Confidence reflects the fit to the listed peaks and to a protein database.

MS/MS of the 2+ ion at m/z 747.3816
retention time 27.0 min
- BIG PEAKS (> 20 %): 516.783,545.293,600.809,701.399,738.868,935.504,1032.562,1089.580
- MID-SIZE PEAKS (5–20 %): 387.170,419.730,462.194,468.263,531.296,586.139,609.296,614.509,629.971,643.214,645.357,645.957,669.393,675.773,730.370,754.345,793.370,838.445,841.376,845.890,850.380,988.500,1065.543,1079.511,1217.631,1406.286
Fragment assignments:
- y4+, 531.296
- y6+ +GI, 701.399
- y7+ +H, 838.445
- y7++, 419.730
- y8+ +P, 935.504
- y8++, 468.263
- y9+ +P, 1032.562
- y9++, 516.783
- y10+ +G, 1089.580
- y10++, 545.293
- y11+ +Q, 1217.631
- b4+, 462.194
- b7+ +PPH, 793.370
- b8+ +G, 850.380
- y11-NH3++, 600.809
- b3-H2O+, 387.170
- parent-NH3++, 738.868
Top candidate: [Formyl]-TFQGPPHGIQVER
Est. probability: 0.65
Could also be: T[Formyl]FQGPPHGIQVER, 0.20; none of these, 0.15
The fragments leave the site open.

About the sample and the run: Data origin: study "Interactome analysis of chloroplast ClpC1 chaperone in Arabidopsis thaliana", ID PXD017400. The sample is from Arabidopsis thaliana. Recorded for this sample: material: rosette leaf, StrepTactin affinity eluate. Digestion protease: trypsin. What were the spectra measured on? Q Exactive.